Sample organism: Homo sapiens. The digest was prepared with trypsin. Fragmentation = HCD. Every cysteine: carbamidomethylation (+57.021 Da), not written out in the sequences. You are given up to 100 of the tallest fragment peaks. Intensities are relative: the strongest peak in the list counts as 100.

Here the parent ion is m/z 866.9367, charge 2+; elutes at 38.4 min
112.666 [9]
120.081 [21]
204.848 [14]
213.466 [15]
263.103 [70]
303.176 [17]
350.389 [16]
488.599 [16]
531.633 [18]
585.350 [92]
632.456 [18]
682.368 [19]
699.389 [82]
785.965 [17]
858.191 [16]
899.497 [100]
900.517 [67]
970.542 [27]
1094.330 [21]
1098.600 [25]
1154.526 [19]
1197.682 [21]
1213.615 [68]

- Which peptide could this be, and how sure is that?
  FDASVDQASINPGKQR [99%]

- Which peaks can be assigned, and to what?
  120.081,immonium F
263.103,b2
303.176,y2
585.350,y5
682.368,y6-NH3
699.389,y6
899.497,y8
970.542,y9
1098.600,y10
1213.615,y11